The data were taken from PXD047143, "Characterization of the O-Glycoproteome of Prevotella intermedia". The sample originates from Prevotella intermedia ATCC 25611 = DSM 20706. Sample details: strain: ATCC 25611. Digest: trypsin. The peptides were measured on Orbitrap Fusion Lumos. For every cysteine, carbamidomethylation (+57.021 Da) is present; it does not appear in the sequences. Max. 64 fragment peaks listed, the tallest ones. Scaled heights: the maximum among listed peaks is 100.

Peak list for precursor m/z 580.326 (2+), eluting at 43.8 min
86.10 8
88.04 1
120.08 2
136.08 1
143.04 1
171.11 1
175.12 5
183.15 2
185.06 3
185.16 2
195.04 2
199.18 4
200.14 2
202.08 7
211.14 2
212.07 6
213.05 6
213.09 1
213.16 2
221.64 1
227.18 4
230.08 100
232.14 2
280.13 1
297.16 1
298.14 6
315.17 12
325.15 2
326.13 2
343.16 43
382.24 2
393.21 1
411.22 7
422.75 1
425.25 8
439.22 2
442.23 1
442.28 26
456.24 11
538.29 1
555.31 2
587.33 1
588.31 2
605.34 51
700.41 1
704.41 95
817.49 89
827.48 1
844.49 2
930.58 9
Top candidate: DNIIVYPIGR (prob. 99%)
PTMs: none; Molecular formula: C53H86N14O15; Monoisotopic mass: 1158.6397 Da; Backbone bonds with an ion: 7 of 9; Precursor neutral mass: 1158.637 Da; Order not fixed by the main ion series: D1-N2, P7-I8
Fragment ions: 175.12 -> y(1), 232.14 -> y(2), 442.28 -> y(4), 605.34 -> y(5), 704.41 -> y(6), 817.49 -> y(7), 930.58 -> y(8), 230.08 -> b(2), 343.16 -> b(3), 456.24 -> b(4), 555.31 -> b(5), 425.25 -> y(4)-NH3, 588.31 -> y(5)-NH3, 212.07 -> b(2)-H2O, 213.05 -> b(2)-NH3, 325.15 -> b(3)-H2O, 326.13 -> b(3)-NH3, 439.22 -> b(4)-NH3, 538.29 -> b(5)-NH3, 88.04 -> a(1), 202.08 -> a(2), 315.17 -> a(3), 171.11 -> int. IG, 183.15 -> int. PI-CO, 185.16 -> int. IV-CO, 199.18 -> int. II-CO, 211.14 -> int. PI, 213.16 -> int. IV, 227.18 -> int. II, 86.10 -> Imm-L/I, 136.08 -> Imm-Y